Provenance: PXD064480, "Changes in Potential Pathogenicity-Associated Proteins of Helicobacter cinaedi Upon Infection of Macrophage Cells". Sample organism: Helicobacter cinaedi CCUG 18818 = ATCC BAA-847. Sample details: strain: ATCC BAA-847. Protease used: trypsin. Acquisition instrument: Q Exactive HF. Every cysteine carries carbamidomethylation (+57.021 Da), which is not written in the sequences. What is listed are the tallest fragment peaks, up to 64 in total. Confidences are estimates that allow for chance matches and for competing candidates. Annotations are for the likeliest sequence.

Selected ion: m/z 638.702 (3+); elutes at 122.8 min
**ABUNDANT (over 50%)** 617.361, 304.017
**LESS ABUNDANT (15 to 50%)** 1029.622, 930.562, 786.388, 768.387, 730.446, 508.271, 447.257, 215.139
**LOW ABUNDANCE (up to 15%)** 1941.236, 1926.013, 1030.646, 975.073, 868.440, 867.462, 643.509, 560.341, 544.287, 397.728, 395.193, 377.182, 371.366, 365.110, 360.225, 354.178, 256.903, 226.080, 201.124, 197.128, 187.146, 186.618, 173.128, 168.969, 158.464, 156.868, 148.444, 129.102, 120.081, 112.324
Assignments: y1-H2O+ at 129.102; internal-IS-CO at 173.128; internal-IS at 201.124; a2+ at 215.139; y3+ at 360.225; y4+ at 447.257; y5+ at 560.341; y6+ at 617.361; y7+ at 730.446; b7-H2O+ at 768.387; b8-H2O+ at 867.462; b8-NH3+ at 868.440; y9+ at 930.562; y10+ at 1029.622
Sequences that fit:
* EISTLNQVVSLLGISNVK - 0.99
Formula: C84H148N22O28
Calculated mass: 1913.0833 Da
Backbone bonds with an ion: 7 of 17